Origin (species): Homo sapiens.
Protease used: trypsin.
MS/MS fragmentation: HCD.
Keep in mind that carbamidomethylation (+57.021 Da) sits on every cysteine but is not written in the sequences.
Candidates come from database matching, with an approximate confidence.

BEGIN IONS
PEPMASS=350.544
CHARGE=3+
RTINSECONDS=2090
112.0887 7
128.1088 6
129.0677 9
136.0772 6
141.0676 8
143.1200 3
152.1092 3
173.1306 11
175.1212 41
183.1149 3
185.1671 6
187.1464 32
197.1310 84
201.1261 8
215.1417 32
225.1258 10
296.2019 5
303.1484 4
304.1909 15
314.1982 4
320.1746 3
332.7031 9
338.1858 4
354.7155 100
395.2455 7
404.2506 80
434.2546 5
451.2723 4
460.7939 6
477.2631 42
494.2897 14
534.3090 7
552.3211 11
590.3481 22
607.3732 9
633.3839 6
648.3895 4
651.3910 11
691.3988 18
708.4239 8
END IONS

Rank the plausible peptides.
ELVTLYRR (confidence 99%)

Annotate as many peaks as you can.
112.0887 imm R-NH3 | 136.0772 imm Y | 173.1306 int. VT-CO | 175.1212 y(1)+ | 183.1149 int. VT-H2O | 201.1261 int. VT | 215.1417 a(2)+ | 225.1258 b(2)-H2O+ | 304.1909 y(4)++ | 314.1982 y(2)-NH3+ | 320.1746 int. YR | 354.7155 y(5)++ | 395.2455 y(6)-H2O++ | 404.2506 y(6)++ | 460.7939 y(7)++ | 477.2631 y(3)-NH3+ | 494.2897 y(3)+ | 534.3090 int. TLYR | 590.3481 y(4)-NH3+ | 607.3732 y(4)+ | 691.3988 y(5)-NH3+ | 708.4239 y(5)+

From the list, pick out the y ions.
y1, y3, y4, y5, y6 and y7.

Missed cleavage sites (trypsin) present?
1; cleavage was missed after R7.

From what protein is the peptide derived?
Pleckstrin homology domain-containing family O member 2 (PLEKHO2, Q8TD55), residues 480 to 487.